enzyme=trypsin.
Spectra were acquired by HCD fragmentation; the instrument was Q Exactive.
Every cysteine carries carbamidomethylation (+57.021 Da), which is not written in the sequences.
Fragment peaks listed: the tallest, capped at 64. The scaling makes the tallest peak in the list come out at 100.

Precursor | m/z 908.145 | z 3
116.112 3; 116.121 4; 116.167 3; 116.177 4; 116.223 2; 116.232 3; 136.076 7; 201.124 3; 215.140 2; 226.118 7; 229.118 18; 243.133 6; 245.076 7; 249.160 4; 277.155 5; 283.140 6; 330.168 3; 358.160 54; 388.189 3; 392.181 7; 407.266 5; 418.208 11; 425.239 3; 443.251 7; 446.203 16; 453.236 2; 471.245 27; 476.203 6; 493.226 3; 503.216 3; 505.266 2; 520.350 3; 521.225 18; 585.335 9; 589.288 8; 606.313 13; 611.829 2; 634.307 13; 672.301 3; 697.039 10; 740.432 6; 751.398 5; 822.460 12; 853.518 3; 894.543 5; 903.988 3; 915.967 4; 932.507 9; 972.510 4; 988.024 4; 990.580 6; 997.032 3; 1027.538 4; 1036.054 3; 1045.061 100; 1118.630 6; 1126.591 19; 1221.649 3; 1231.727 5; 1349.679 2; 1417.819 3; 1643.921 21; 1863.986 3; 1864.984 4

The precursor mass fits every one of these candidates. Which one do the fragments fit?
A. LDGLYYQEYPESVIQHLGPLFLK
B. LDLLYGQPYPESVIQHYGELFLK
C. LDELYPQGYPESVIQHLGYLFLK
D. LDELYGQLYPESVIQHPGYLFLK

C (LDELYPQGYPESVIQHLGYLFLK). The b and y ion matches total 3 for A, 3 for B, 19 for C and 9 for D.

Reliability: confident
Identified fragments: y3 at 407.27, y4 at 520.35, y6 at 740.43, y7 at 853.52, y8 at 990.58, y9 at 1118.63, y10 at 1231.73, y12 at 1417.82, y14 at 1643.92, y14 2+ at 822.46, y15 2+ at 903.99, y16 at 1863.99, y16 2+ at 932.51, y18 2+ at 1045.06, y19 2+ at 1126.59, b2 at 229.12, b3 at 358.16, b4 at 471.25, b5 at 634.31, y17-NH3 2+ at 988.02, y18-H2O 2+ at 1036.05, b4-H2O at 453.24, a2 at 201.12, a3 at 330.17, a4 at 443.25, a5 at 606.31, internal EL-CO at 215.14, internal PQ at 226.12, internal EL at 243.13, internal DE at 245.08, internal LY-CO at 249.16, internal LY at 277.16, internal PQG at 283.14, internal YPQG at 446.20, internal DELY at 521.23, internal PQGYPE at 672.30, imm Y at 136.08, y16 13C at 1864.98